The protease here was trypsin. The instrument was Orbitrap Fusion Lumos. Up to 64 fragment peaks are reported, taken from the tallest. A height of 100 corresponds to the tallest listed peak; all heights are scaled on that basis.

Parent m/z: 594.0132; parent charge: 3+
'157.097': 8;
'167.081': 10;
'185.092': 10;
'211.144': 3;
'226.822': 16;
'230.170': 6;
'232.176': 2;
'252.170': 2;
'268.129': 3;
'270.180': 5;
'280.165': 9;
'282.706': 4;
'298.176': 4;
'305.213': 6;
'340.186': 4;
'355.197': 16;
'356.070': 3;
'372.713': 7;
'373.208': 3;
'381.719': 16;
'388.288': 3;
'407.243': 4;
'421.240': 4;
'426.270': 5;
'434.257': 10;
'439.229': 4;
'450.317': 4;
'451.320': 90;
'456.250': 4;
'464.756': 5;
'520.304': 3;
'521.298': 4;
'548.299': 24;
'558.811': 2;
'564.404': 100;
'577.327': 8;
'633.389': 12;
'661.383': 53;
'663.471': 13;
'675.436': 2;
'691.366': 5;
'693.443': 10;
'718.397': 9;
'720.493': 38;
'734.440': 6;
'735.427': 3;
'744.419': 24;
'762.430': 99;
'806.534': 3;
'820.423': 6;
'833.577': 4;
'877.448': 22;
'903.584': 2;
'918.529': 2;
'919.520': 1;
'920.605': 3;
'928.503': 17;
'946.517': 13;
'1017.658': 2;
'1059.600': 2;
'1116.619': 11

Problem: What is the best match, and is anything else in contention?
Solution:
1. (tmtpro)-GTGGWGGPLELK(tmtpro) [0.99]

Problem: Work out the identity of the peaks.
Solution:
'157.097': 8 none;
'167.081': 10 none;
'185.092': 10 none;
'211.144': 3 none;
'226.822': 16 none;
'230.170': 6 none;
'232.176': 2 none;
'252.170': 2 none;
'268.129': 3 none;
'270.180': 5 none;
'280.165': 9 none;
'282.706': 4 y2++;
'298.176': 4 none;
'305.213': 6 cleaved tag;
'340.186': 4 int(PLE);
'355.197': 16 none;
'356.070': 3 none;
'372.713': 7 none;
'373.208': 3 none;
'381.719': 16 none;
'388.288': 3 none;
'407.243': 4 none;
'421.240': 4 none;
'426.270': 5 none;
'434.257': 10 none;
'439.229': 4 none;
'450.317': 4 none;
'451.320': 90 y1+;
'456.250': 4 none;
'464.756': 5 none;
'520.304': 3 b3+;
'521.298': 4 none;
'548.299': 24 none;
'558.811': 2 none;
'564.404': 100 y2+;
'577.327': 8 b4+;
'633.389': 12 none;
'661.383': 53 none;
'663.471': 13 none;
'675.436': 2 y3-H2O+;
'691.366': 5 none;
'693.443': 10 y3+;
'718.397': 9 none;
'720.493': 38 none;
'734.440': 6 none;
'735.427': 3 none;
'744.419': 24 none;
'762.430': 99 none;
'806.534': 3 y4+;
'820.423': 6 b6+;
'833.577': 4 none;
'877.448': 22 b7+;
'903.584': 2 y5+;
'918.529': 2 none;
'919.520': 1 none;
'920.605': 3 none;
'928.503': 17 none;
'946.517': 13 none;
'1017.658': 2 none;
'1059.600': 2 none;
'1116.619': 11 none

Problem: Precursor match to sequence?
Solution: Error +0.1 ppm vs. calculated m/z 594.0131.